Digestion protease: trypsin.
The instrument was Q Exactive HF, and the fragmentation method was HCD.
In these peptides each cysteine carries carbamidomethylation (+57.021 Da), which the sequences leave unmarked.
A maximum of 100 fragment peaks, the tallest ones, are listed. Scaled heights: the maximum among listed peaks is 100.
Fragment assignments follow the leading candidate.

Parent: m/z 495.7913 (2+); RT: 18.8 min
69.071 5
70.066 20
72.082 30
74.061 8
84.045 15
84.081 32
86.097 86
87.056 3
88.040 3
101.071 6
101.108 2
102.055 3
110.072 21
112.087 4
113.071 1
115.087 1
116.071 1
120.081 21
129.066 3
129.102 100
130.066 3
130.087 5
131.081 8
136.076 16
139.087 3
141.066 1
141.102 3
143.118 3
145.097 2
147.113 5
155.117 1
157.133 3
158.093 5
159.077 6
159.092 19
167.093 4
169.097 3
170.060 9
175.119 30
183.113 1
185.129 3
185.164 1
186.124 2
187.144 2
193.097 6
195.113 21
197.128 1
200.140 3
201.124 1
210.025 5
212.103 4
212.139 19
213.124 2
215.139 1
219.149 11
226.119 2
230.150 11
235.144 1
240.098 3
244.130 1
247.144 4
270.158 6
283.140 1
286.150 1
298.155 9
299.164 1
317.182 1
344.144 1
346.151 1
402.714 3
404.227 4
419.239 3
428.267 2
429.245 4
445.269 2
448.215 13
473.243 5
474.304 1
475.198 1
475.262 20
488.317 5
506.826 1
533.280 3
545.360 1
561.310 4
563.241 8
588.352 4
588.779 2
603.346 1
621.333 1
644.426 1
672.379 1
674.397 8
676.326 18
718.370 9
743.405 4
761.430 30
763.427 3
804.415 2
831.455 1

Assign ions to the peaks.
{"72.082": "Imm-V", "74.061": "a1", "84.081": "Imm-K-NH3", "86.097": "Imm-L/I", "101.108": "Imm-K", "112.087": "Imm-R-NH3", "158.093": "y1-NH3", "159.092": "Imm-W", "175.119": "y1", "212.139": "b2-H2O", "213.124": "b2-NH3", "230.150": "b2", "317.182": "b3", "445.269": "y7^2+", "488.317": "y4", "674.397": "y5", "761.430": "y6"}

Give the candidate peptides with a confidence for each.
TKSWTLVR, 0.99

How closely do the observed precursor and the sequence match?
Using the theoretical m/z of 495.7902, one obtains an error of +2.3 ppm.